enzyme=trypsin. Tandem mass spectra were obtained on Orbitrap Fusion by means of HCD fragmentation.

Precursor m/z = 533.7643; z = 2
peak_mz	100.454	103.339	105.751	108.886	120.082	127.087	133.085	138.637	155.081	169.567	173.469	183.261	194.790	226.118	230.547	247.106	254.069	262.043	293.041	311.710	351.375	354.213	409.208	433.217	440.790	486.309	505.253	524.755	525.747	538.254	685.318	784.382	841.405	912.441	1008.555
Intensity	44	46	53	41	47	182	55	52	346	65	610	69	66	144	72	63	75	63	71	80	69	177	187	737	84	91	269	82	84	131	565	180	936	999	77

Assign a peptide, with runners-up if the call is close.
GPAGVFEFDK, 99%

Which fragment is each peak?
912.441: y8
841.405: y7
685.318: y5
155.081: b2
505.253: y9²⁺
409.208: y3
127.087: a2
784.382: y6
226.118: b3
538.254: y4
524.755: p-H2O²⁺
120.082: imm F

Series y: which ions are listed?
y3, y4, y5, y6, y7, y8 and y9.

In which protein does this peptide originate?
Phosphoglycerate kinase (pgk1, B6K4U7), residues 335 to 344.